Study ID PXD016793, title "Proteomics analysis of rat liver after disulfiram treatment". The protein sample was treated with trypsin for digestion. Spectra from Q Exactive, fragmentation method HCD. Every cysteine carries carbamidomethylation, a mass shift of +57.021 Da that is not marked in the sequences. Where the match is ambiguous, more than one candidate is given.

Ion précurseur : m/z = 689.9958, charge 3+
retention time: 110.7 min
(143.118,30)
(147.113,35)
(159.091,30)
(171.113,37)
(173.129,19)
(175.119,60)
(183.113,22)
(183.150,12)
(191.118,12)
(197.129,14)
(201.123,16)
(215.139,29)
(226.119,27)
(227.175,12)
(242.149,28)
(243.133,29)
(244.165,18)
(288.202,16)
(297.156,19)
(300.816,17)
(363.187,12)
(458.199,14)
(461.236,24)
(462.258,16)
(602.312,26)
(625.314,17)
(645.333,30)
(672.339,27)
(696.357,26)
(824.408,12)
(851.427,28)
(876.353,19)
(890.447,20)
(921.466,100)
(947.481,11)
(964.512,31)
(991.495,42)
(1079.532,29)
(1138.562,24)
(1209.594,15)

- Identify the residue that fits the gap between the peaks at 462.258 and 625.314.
  Observed difference: 163.056. Matching residue: tyrosine (Y). Residue mass: 163.063.

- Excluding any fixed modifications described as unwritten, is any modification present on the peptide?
  None to report.

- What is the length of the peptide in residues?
  Peptide length = 18 residues.

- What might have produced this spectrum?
  LEETCGWLSAPQAYVSEK (very strong)

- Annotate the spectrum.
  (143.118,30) [none]
(147.113,35) [y1]
(159.091,30) [W immonium]
(171.113,37) [none]
(173.129,19) [none]
(175.119,60) [none]
(183.113,22) [none]
(183.150,12) [none]
(191.118,12) [none]
(197.129,14) [none]
(201.123,16) [none]
(215.139,29) [a2]
(226.119,27) [none]
(227.175,12) [none]
(242.149,28) [none]
(243.133,29) [b2]
(244.165,18) [none]
(288.202,16) [none]
(297.156,19) [int APQ]
(300.816,17) [none]
(363.187,12) [y3]
(458.199,14) [none]
(461.236,24) [y8(2+)]
(462.258,16) [y4]
(602.312,26) [none]
(625.314,17) [y5]
(645.333,30) [none]
(672.339,27) [none]
(696.357,26) [y6]
(824.408,12) [y7]
(851.427,28) [none]
(876.353,19) [b7]
(890.447,20) [none]
(921.466,100) [y8]
(947.481,11) [none]
(964.512,31) [none]
(991.495,42) [none]
(1079.532,29) [y10]
(1138.562,24) [none]
(1209.594,15) [none]

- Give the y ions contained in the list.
  y1, y3, y4, y5, y6, y7, y8 and y10.

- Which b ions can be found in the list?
  b2 and b7.